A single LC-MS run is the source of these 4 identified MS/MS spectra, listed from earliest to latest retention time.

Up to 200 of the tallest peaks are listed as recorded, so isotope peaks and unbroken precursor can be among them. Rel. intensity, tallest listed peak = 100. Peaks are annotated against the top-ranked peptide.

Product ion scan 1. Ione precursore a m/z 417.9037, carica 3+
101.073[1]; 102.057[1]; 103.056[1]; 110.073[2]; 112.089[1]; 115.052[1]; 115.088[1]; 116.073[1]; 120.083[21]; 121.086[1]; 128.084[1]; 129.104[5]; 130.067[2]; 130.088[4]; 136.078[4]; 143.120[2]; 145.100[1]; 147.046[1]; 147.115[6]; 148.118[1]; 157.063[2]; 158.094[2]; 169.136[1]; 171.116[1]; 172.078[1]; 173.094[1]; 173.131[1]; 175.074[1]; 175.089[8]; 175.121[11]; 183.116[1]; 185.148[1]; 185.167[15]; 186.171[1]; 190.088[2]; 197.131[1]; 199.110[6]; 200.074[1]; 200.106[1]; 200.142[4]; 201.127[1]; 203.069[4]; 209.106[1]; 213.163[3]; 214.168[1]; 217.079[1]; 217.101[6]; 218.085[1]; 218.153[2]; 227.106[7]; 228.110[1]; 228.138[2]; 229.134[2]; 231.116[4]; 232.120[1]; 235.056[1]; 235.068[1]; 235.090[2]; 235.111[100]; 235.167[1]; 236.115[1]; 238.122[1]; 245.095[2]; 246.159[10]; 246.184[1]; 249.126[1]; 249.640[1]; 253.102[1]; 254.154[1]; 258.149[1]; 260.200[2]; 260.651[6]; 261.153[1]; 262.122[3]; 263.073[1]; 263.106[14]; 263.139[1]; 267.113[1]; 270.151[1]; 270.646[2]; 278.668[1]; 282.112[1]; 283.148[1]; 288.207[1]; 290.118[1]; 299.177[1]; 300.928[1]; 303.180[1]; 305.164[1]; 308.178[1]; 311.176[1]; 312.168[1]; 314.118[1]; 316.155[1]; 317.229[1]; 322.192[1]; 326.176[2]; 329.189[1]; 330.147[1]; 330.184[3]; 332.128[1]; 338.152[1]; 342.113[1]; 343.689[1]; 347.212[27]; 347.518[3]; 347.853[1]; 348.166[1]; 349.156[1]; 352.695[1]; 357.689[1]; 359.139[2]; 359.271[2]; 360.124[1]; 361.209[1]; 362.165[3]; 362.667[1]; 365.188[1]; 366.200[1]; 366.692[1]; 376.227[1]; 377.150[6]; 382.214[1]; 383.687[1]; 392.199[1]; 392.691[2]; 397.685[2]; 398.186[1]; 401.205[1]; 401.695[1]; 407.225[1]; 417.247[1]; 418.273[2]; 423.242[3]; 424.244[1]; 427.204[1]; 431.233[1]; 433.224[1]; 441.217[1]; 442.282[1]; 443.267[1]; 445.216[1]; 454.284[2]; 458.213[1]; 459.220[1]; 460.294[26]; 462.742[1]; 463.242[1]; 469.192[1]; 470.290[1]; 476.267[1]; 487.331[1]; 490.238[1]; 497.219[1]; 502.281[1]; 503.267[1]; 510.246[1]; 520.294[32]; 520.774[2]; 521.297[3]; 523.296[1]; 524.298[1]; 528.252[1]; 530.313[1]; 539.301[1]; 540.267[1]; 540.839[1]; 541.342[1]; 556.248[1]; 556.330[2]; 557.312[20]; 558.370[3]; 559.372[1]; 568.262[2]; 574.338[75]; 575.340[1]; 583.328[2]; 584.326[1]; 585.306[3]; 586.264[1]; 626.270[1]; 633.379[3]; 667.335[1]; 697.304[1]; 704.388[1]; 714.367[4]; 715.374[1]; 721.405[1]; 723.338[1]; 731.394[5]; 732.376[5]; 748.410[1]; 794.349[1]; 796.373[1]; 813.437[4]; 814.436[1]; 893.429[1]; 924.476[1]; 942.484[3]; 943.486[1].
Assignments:
mz,ion
185.167,a2
147.115,y1
129.104,y1-H2O
813.437,y7
130.088,y1-NH3
714.367,y6
213.163,b2
942.484,y8
110.073,imm(H)
454.284,y4
583.328,y5
814.436,y7 iso1
462.742,y8-H2O++
186.171,a2 iso1
943.486,y8 iso1
246.184,y2
407.225,y7++
715.374,y6 iso1
584.326,y5 iso1
463.242,y8-H2O++ iso1
357.689,y6++
102.057,imm(E)
924.476,y8-H2O
214.168,b2 iso1
148.118,y1 iso1
Potential peptides:
1. LVPEVMEHAVK	0.85
Modifications: none; Calculated monoisotopic mass: 1250.6693 Da; Cleavages seen: 8 of 10; Precursor neutral mass: 1250.689 Da
Further peaks fit a co-eluting peptide: DFNLTAR [z=2] - y1 175.121, y2 246.159, b2 263.106, b3 377.150, y4 460.294, b4 490.238, y5 574.338, y6 721.405

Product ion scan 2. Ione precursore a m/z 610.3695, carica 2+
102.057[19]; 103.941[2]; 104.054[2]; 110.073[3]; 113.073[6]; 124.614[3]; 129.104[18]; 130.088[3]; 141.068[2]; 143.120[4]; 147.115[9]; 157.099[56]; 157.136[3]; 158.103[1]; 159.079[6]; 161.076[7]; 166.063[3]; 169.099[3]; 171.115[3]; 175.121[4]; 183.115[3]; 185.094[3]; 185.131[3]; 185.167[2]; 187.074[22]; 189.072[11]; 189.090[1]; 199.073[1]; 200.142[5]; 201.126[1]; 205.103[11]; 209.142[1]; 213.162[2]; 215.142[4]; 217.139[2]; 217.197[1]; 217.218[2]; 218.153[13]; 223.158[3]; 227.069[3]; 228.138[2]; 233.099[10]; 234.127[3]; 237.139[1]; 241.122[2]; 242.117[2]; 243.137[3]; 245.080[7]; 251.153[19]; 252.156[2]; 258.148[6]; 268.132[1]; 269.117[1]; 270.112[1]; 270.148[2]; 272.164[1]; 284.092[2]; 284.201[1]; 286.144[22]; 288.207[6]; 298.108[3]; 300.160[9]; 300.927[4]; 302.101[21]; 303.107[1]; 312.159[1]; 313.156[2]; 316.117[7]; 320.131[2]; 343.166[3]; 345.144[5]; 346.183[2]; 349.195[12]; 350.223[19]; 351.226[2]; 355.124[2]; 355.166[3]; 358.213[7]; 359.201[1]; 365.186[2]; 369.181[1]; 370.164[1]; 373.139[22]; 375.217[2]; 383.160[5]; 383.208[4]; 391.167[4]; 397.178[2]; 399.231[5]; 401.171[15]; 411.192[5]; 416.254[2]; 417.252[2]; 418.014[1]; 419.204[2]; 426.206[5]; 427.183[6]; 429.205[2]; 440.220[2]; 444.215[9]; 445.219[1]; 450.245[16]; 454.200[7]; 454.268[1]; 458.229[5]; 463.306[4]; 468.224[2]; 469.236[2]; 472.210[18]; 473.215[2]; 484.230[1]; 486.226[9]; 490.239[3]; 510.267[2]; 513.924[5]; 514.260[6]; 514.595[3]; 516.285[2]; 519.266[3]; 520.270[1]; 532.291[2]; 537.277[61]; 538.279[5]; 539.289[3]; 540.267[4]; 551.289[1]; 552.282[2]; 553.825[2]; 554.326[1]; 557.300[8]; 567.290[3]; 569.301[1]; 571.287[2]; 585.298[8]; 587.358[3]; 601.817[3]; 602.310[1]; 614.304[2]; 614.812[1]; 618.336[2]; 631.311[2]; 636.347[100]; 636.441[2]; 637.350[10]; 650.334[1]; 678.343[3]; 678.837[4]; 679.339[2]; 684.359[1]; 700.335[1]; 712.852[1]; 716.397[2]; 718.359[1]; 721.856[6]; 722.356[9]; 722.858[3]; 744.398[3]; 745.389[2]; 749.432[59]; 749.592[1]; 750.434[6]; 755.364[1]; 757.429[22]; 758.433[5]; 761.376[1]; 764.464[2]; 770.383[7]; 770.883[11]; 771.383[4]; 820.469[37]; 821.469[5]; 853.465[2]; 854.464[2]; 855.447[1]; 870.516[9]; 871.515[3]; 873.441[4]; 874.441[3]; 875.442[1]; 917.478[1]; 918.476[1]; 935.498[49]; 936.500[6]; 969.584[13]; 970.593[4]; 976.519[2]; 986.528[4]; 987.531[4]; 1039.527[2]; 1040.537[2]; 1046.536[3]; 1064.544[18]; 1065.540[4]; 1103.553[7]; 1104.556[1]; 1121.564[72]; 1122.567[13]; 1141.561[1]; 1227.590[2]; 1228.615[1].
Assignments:
mz,ion
757.429,y7
251.153,b2
350.223,b3
102.057,imm(E)
969.584,y9
870.516,y8
758.433,y7 iso1
970.593,y9 iso1
175.121,y1
463.306,b4
110.073,imm(H)
223.158,a2
871.515,y8 iso1
553.825,y10++
351.226,b3 iso1
252.156,b2 iso1
554.326,y10++ iso1
Potential peptides:
1. LHVIPGSELVR	0.90
Modifications: none; Calculated monoisotopic mass: 1218.7085 Da; Cleavages seen: 5 of 10; Precursor neutral mass: 1218.724 Da
Further peaks fit a co-eluting peptide: VGEDAIVSTMAK [z=2] - y1 147.115, b2 157.099, y2 218.153, b3 286.144, y3 349.195, b4 401.171, y4 450.245, b5 472.210, y5 537.277, b6 585.298, y6 636.347, y7 749.432, y8 820.469, y9 935.498, y10 1064.544, y11 1121.564

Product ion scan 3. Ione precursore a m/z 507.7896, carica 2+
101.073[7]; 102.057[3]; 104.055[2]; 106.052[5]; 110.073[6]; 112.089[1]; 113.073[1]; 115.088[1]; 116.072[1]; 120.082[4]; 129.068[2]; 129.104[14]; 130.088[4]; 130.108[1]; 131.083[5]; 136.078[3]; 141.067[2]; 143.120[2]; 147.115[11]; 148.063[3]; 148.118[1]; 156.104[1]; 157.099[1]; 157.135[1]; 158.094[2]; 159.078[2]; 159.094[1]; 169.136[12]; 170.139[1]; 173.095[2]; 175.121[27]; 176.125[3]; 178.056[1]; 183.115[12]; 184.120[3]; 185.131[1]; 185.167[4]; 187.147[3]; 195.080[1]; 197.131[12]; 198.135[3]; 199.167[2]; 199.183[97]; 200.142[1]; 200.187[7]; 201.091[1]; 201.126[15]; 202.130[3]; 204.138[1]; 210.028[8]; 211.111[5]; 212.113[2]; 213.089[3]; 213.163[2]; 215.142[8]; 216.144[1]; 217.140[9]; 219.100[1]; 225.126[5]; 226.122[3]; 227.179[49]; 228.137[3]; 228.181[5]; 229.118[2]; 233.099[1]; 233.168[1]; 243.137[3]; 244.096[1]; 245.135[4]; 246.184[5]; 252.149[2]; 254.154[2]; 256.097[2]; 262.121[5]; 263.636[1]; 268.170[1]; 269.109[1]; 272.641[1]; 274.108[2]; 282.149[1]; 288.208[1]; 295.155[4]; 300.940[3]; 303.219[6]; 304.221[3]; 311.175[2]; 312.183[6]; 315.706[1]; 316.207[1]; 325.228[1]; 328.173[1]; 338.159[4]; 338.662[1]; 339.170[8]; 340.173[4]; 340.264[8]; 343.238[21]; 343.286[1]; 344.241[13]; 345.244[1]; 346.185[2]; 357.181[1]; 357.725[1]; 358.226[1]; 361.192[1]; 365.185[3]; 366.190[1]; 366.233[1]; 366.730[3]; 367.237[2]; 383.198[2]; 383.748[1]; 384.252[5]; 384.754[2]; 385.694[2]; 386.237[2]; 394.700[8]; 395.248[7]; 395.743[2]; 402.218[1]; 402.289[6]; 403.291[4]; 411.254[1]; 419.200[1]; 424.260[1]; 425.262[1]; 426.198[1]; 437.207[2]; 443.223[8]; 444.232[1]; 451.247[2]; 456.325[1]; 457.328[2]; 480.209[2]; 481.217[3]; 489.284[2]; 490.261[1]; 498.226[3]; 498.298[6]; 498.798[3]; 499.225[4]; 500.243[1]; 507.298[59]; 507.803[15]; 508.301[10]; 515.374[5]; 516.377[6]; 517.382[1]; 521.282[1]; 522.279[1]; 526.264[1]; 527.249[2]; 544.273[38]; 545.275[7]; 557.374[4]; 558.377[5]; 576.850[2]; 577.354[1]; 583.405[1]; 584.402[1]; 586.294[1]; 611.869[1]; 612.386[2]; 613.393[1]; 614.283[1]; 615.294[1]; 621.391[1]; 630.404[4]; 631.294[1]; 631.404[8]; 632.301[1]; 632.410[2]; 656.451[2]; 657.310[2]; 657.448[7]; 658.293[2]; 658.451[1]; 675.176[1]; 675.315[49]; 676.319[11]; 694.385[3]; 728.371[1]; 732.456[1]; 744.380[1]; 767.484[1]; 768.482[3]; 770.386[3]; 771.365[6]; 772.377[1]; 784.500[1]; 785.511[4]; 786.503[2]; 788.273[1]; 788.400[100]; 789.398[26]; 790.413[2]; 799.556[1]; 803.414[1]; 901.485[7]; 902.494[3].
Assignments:
mz,ion
788.400,y6
199.183,a2
227.179,b2
675.315,y5
544.273,y4
175.121,y1
789.398,y6 iso1
676.319,y5 iso1
217.140,internal LM-CO
394.700,y6++
340.264,b3
443.223,y3
901.485,y7
200.187,a2 iso1
545.275,y4 iso1
312.183,y2
110.073,imm(H)
228.181,b2 iso1
295.155,y2-NH3
338.159,y5++
245.135,internal LM
770.386,y6-H2O
902.494,y7 iso1
176.125,y1 iso1
385.694,y6-H2O++
657.310,y5-H2O
658.293,y5-NH3
451.247,y7++
158.094,y1-NH3
527.249,y4-NH3
346.185,internal LMT
104.055,imm(M)
526.264,y4-H2O
272.641,y4++
328.173,internal LMT-H2O
426.198,y3-NH3
112.089,imm(R-NH3)
263.636,y4-H2O++
269.109,internal MH
338.662,y5++ iso1
233.099,internal MT
Potential peptides:
1. LILMTMHR	0.99
Modifications: none; Calculated monoisotopic mass: 1013.5514 Da; Cleavages seen: 7 of 7; Precursor neutral mass: 1013.565 Da
Further peaks fit a co-eluting peptide: EVQVTIPVK [z=2] - y1 147.115, y2 246.184, y3 343.238, b3 357.181, y4 456.325, y5 557.374, y7 784.500

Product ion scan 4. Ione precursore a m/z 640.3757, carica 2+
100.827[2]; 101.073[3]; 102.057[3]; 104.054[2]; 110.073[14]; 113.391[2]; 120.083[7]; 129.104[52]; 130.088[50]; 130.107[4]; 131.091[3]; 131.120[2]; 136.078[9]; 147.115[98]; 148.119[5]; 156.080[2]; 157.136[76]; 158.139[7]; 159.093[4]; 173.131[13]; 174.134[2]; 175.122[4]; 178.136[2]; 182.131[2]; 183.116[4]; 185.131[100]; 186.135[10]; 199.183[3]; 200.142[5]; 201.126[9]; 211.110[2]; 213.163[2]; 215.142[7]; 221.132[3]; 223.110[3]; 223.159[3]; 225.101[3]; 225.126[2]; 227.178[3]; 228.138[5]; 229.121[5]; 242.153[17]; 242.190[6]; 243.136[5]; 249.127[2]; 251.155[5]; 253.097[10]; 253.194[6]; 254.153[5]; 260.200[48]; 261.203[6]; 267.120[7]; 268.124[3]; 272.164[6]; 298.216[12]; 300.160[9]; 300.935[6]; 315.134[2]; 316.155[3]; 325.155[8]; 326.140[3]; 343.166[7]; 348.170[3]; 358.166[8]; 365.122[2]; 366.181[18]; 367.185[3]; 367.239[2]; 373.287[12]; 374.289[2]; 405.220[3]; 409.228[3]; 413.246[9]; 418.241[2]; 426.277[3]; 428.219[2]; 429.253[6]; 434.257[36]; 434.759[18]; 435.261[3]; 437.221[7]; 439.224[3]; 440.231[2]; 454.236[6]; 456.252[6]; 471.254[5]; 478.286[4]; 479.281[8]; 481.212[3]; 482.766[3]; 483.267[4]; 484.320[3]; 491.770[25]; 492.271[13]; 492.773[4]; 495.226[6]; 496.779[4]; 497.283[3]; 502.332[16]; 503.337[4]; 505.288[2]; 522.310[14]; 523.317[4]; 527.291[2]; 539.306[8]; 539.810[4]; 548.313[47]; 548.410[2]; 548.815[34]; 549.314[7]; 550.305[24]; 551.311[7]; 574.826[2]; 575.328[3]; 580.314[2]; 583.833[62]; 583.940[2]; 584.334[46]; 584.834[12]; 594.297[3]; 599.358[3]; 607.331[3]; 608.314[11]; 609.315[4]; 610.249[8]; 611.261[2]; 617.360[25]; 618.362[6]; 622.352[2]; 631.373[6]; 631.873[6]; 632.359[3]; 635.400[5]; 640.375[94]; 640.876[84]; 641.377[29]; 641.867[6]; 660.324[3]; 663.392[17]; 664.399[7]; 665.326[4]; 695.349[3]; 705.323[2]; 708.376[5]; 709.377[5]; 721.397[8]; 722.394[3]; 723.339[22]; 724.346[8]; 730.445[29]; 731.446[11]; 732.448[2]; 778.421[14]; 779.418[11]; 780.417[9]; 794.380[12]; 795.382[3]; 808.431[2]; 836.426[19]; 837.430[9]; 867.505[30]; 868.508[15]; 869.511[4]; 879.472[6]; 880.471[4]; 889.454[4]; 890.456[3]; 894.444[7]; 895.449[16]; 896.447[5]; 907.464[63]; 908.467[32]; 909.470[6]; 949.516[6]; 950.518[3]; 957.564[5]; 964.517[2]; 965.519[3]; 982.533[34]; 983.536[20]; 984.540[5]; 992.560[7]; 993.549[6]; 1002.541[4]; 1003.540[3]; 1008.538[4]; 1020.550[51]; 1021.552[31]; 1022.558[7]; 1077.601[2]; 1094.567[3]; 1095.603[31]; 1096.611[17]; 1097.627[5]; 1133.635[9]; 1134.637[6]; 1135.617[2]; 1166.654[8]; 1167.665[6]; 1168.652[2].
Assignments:
mz,ion
185.131,b2
147.115,y1
640.375,parent++
640.876,parent++ iso1
157.136,a2
907.464,b8
583.833,y10++
129.104,y1-H2O
1020.550,b9
130.088,y1-NH3
260.200,y2
548.313,y9++
584.334,y10++ iso1
434.257,y7++
548.815,y9++ iso1
982.533,y8
908.467,b8 iso1
1021.552,b9 iso1
867.505,y7
641.377,parent++ iso2
730.445,y6
617.360,y5
491.770,y8++
550.305,b5
983.536,y8 iso1
434.759,y7++ iso1
366.181,internal LDH
663.392,b6
502.332,y4
868.508,y7 iso1
778.421,b7
522.310,a5
110.073,imm(H)
492.271,y8++ iso1
298.216,b3
584.834,y10++ iso2
373.287,y3
731.446,y6 iso1
186.135,b2 iso1
253.097,internal DH
1133.635,b10
413.246,b4
300.160,internal ALD
201.126,internal LD-CO
358.166,internal IDE
1166.654,y10
539.306,y9-H2O++
549.314,y9++ iso2
437.221,internal ALDH
992.560,a9
1022.558,b9 iso2
551.311,b5 iso1
158.139,a2 iso1
664.399,b6 iso1
215.142,internal EI-CO
1134.637,b10 iso1
879.472,a8
618.362,y5 iso1
261.203,y2 iso1
1167.665,y10 iso1
495.226,internal HIDE
631.873,parent-H2O++ iso1
631.373,parent-H2O++
242.190,y2-H2O
909.470,b8 iso2
454.236,b8++
229.121,internal LD
251.155,internal HI
635.400,a6
148.119,y1 iso1
243.136,internal EI
984.540,y8 iso2
471.254,internal IDEI
503.337,y4 iso1
539.810,y9-H2O++ iso1
889.454,b8-H2O
492.773,y8++ iso2
1002.541,b9-H2O
523.317,a5 iso1
483.267,y8-H2O++ iso1
130.107,y1-H2O iso1
880.471,a8 iso1
869.511,y7 iso2
481.212,internal DHID
482.766,y8-H2O++
367.185,internal LDH iso1
225.101,internal DH-CO
575.328,y10-H2O++ iso1
435.261,y7++ iso2
199.183,internal II-CO
484.320,y4-H2O
1003.540,b9-H2O iso1
890.456,b8-H2O iso1
223.159,internal HI-CO
102.057,imm(E)
131.091,y1-NH3 iso1
227.178,internal II
574.826,y10-H2O++
732.448,y6 iso2
1077.601,y9-H2O
374.289,y3 iso1
964.517,y8-H2O
225.126,internal EI-H2O
Potential peptides:
1. IALDHIDEIIK	0.99
Modifications: none; Calculated monoisotopic mass: 1278.7184 Da; Cleavages seen: 10 of 10; Precursor neutral mass: 1278.737 Da
Further peaks fit a co-eluting peptide: ALSLDATEGFVR [z=2] - y1 175.122, b3 272.164, y4 478.286, y5 607.331, y6 708.376, y7 779.418, y8 894.444, y10 1094.567

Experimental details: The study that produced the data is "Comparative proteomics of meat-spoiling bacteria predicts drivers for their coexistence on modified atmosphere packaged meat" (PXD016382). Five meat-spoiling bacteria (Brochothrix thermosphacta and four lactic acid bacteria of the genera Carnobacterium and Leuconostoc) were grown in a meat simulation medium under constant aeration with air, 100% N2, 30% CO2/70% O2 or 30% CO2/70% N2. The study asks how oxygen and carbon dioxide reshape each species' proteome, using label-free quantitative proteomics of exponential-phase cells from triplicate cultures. Experimental condition: material: bacterial cells; medium: meat simulation medium; time: exponential growth phase. Enzyme: trypsin. Instrument: Q Exactive HF-X; fragmentation: HCD.